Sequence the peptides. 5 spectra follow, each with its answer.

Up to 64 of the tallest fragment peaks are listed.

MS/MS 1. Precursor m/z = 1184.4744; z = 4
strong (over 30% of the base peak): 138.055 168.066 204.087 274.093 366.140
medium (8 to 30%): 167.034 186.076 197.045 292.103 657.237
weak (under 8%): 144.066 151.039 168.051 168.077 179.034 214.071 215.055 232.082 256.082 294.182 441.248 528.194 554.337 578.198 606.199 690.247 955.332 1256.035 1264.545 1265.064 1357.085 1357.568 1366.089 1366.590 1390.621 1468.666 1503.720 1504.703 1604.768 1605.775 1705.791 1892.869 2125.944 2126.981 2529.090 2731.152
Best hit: C[Carbamidomethyl]SDGWSFDATTLDDN[Glycan:HexNAc4Hex5NeuAc2]GTMLFFK at M+2
Match confidence: fairly high, 90%
Modified residues: carbamidomethylation on C1 and an N-glycan of composition HexNAc4Hex5NeuAc2 on N15 | Calculated mass: 4731.8396 Da | Bond coverage: 5 of 21 | Protein match: Hemopexin (HPX, P02790) | Stretches of unproven order: C1-W5, S6-D8, A9-M18, F21-K22
Fragment ions:
mz,ion
294.182,y2
441.248,y3
554.337,y4
606.199,b5
955.332,b8
138.055,HexNAc fragment oxonium
144.066,HexNAc fragment oxonium
168.066,HexNAc-2H2O oxonium
186.076,HexNAc-H2O oxonium
204.087,HexNAc oxonium
274.093,NeuAc-H2O oxonium
292.103,NeuAc oxonium
366.140,HexHexNAc oxonium
528.194,Hex2HexNAc oxonium
657.237,HexHexNAcNeuAc oxonium
1264.545,Y0^2+
1366.089,Y1^2+
2731.152,Y1
1366.590,Y1^2+ M+1

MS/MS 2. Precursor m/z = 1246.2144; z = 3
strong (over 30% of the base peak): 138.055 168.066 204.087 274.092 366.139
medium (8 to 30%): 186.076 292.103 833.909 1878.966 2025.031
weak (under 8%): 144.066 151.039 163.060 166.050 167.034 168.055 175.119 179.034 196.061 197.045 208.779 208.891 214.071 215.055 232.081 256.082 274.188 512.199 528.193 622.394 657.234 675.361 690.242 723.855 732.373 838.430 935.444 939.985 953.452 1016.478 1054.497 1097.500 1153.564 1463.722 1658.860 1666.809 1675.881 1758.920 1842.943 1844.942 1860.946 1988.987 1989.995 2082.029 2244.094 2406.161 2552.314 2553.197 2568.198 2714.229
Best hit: VLPVN[Glycan:HexNAc4Hex5Fuc1NeuAc1]VTDYC[Carbamidomethyl]QLVR at M+1
Match confidence: fairly high, 90%
Modified residues: an N-glycan of composition HexNAc4Hex5Fuc1NeuAc1 on N5 and carbamidomethylation on C10 | Calculated mass: 3734.6113 Da | Bond coverage: 8 of 13 | Protein match: Fibrillin-1 (FBN1, P35555) | Stretches of unproven order: V1-L2, P3-N5, C10-L12
Fragment ions:
mz,ion
175.119,y1
274.188,y2
675.361,y5
838.430,y6
953.452,y7
1054.497,y8
1153.564,y9
1463.722,y12
732.373,y12^2+
622.394,b6
935.444,y7-H2O
723.855,y12-NH3^2+
138.055,HexNAc fragment oxonium
144.066,HexNAc fragment oxonium
168.066,HexNAc-2H2O oxonium
186.076,HexNAc-H2O oxonium
204.087,HexNAc oxonium
274.092,NeuAc-H2O oxonium
292.103,NeuAc oxonium
366.139,HexHexNAc oxonium
512.199,HexHexNAcFuc oxonium
528.193,Hex2HexNAc oxonium
657.234,HexHexNAcNeuAc oxonium
939.985,Y1^2+
1675.881,Y0
1878.966,Y1
2025.031,Y1+Fuc
2082.029,Y2
2244.094,Y3
2406.161,Y4
2568.198,Y5

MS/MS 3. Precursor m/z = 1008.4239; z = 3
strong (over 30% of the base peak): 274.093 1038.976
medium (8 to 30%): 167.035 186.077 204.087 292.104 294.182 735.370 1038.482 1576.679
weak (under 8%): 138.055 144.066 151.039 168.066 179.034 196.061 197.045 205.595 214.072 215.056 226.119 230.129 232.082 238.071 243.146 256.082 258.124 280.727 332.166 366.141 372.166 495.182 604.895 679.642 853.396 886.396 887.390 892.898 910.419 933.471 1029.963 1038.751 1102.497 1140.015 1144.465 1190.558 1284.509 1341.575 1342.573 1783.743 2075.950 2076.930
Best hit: AWNKPC[Carbamidomethyl]EPC[Carbamidomethyl]PTPGTADFK with O-linked sugar of composition HexNAc1Hex1NeuAc2 (+947.323 Da) (unlocalised)
Match confidence: fairly high, 90%
Fragment ions:
mz,ion
294.182,y2
735.370,y7
933.471,y9
1190.558,y11
1576.679,y14
258.124,b2
372.166,b3
886.396,b7
1341.575,b11
230.129,a2
138.055,HexNAc fragment oxonium
144.066,HexNAc fragment oxonium
168.066,HexNAc-2H2O oxonium
186.077,HexNAc-H2O oxonium
204.087,HexNAc oxonium
274.093,NeuAc-H2O oxonium
292.104,NeuAc oxonium
366.141,HexHexNAc oxonium
1038.482,Y0^2+
1140.015,Y1^2+
2075.950,Y0
243.146,int NK
1342.573,b11 M+1

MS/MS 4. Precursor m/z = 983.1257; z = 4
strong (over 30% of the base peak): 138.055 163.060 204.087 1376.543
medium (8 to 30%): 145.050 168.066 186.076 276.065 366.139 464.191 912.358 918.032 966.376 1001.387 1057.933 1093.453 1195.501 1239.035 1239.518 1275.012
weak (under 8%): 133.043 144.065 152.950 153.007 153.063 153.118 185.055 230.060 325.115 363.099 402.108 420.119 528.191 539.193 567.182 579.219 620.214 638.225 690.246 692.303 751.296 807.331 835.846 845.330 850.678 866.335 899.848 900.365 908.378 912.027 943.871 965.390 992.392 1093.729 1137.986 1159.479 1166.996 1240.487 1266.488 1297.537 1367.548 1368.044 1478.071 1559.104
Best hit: C[Carbamidomethyl]DSGFALDSEERN[Glycan:HexNAc2Hex6]C[Carbamidomethyl]TDIDEC[Carbamidomethyl]R at M+2
Match confidence: fairly high, 90%
Modified residues: carbamidomethylation on C1, an N-glycan of composition HexNAc2Hex6 on N13, carbamidomethylation on C14 and carbamidomethylation on C20 | Calculated mass: 3926.4658 Da | Bond coverage: 13 of 20 | Protein match: Fibrillin-1 (FBN1, P35555) | Stretches of unproven order: C1-D2, S9-R12, N13-C14, E19-R21
Fragment ions:
mz,ion
464.191,y3
579.219,y4
692.303,y5
807.331,y6
908.378,y7
899.848,y14^2+
276.065,b2
363.099,b3
420.119,b4
567.182,b5
638.225,b6
866.335,b8
1367.548,b12
402.108,b4-H2O
620.214,b6-H2O
133.043,a1
539.193,a5
138.055,HexNAc fragment oxonium
144.065,HexNAc fragment oxonium
168.066,HexNAc-2H2O oxonium
186.076,HexNAc-H2O oxonium
204.087,HexNAc oxonium
366.139,HexHexNAc oxonium
528.191,Hex2HexNAc oxonium
918.032,Y1^3+
1275.012,Y0^2+
1376.543,Y1^2+
1478.071,Y2^2+
1559.104,Y3^2+

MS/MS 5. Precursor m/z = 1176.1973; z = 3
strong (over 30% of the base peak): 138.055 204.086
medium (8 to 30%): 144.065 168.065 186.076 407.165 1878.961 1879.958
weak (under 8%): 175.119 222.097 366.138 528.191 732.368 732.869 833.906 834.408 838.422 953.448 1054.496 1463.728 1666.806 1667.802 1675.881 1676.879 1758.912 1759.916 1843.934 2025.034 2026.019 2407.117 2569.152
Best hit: VLPVN[Glycan:HexNAc6Hex3Fuc1]VTDYC[Carbamidomethyl]QLVR
Match confidence: fairly high, 90%
Modified residues: an N-glycan of composition HexNAc6Hex3Fuc1 on N5 and carbamidomethylation on C10 | Calculated mass: 3525.5689 Da | Bond coverage: 5 of 13 | Protein match: Fibrillin-1 (FBN1, P35555) | Stretches of unproven order: V1-L2, P3-V6, Y9-V13
Fragment ions:
mz,ion
175.119,y1
838.422,y6
953.448,y7
1054.496,y8
1463.728,y12
732.368,y12^2+
138.055,HexNAc fragment oxonium
144.065,HexNAc fragment oxonium
168.065,HexNAc-2H2O oxonium
186.076,HexNAc-H2O oxonium
204.086,HexNAc oxonium
366.138,HexHexNAc oxonium
528.191,Hex2HexNAc oxonium
1675.881,Y0
1878.961,Y1
732.869,y12^2+ M+1
1676.879,Y0 M+1
1879.958,Y1 M+1

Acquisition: The sample originates from Homo sapiens. Protease: trypsin. Fragmentation by HCD; spectra measured on Q Exactive.